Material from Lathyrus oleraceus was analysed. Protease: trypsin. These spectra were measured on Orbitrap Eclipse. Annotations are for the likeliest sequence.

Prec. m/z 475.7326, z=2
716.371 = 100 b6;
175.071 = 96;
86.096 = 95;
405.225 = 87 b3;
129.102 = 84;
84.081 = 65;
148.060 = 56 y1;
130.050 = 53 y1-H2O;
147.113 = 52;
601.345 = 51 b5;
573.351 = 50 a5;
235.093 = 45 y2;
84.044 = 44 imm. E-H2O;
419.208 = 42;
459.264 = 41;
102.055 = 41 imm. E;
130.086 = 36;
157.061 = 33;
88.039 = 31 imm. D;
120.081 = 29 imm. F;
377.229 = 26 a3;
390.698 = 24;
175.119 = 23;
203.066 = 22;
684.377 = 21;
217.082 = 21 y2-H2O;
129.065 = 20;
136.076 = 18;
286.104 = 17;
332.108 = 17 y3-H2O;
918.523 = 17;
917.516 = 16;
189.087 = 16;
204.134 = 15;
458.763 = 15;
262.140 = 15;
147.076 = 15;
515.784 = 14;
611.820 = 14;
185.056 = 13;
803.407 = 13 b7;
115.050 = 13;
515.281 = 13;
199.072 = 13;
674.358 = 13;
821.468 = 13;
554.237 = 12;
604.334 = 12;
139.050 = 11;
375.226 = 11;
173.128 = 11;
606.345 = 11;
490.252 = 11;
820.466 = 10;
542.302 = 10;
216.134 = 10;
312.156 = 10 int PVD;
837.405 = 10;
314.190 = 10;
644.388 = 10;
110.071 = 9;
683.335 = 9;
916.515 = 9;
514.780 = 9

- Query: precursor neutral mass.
  949.451 Da, which is the difference m/z − 1.00728 multiplied by 2.

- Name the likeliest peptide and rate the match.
  1. RTFPVDSE | secure, 98%

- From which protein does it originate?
  AAA+ ATPase domain-containing protein (KIW84_052307, A0A9D4WPM2, Pisum sativum), residues 355 to 362.

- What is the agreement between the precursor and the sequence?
  Since the calculated m/z is 475.7325, the error works out to +0.1 ppm.